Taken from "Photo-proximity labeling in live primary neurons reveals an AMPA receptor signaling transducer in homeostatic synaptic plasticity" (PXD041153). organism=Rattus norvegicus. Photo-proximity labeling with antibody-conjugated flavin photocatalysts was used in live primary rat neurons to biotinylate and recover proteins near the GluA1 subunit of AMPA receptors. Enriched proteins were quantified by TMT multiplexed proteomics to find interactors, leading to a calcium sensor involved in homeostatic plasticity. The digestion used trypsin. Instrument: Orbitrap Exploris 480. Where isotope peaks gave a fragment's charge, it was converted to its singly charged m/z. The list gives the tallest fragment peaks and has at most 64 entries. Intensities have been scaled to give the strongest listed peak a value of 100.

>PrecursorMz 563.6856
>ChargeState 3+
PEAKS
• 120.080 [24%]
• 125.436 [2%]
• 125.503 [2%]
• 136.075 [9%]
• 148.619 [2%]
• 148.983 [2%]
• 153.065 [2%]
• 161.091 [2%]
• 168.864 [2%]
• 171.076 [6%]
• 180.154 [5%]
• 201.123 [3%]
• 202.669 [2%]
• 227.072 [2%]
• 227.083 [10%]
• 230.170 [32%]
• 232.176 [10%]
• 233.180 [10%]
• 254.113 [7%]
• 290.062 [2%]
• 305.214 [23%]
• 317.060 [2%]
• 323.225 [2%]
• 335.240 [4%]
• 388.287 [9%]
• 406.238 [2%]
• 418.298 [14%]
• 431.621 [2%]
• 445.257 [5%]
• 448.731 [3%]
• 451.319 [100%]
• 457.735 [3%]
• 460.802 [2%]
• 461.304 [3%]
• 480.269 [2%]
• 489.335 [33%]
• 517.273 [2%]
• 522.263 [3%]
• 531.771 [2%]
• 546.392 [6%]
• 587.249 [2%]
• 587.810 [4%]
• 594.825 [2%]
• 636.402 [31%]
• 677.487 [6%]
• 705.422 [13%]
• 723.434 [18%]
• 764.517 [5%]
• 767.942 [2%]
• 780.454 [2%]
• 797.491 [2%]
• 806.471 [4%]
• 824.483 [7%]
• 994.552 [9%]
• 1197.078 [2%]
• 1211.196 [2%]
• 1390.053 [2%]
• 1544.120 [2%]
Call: (+304.21)-IAFSTTSLLK(+304.21)
Confidence: 99%
Calculated mass: 1688.0370 Da
Error: -1.2 ppm
Explained intensity: 62%
Protein match: Acyl-CoA thioesterase 9 (Acot9, F7ETS0)
Residues: 247-256
Protein's organism: Rattus norvegicus
Measured neutral mass: 1688.035 Da
Residues the ladder does not order: none
Fragment assignments:
120.080	immonium F
201.123	internal SL
305.214	intact tag
418.298	b1
451.319	y1
489.335	b2
546.392	y2-18
636.402	b3
677.487	y3
705.422	b4-18
723.434	b4
764.517	y4
806.471	b5-18
824.483	b5
994.552	b7-18